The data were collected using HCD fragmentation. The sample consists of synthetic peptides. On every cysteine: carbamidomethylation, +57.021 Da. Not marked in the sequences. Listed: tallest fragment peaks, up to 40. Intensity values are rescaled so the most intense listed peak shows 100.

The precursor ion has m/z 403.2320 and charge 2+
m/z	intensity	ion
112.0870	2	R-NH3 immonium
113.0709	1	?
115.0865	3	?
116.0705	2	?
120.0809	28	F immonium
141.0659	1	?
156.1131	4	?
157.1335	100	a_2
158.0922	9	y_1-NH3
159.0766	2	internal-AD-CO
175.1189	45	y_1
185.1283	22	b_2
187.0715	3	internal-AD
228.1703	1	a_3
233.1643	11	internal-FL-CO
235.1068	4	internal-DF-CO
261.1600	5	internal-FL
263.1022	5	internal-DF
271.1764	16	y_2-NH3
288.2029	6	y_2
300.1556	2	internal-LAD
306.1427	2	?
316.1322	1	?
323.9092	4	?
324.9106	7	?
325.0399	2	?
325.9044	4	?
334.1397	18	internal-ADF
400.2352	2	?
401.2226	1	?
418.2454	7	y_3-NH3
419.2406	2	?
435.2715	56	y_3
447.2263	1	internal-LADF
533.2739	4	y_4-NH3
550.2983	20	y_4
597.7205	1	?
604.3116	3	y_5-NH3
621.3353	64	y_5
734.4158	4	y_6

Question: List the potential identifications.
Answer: {"ALADFLR": 0.99}

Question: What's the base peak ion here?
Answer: Peak m/z 157.1335 -> a_2: the first 2 residues (AL), charge 1+, minus CO.

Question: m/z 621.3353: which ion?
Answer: Ion: y_5. m/z: 621.3353. Corresponds to the last 5 residues (ADFLR), charge 1+.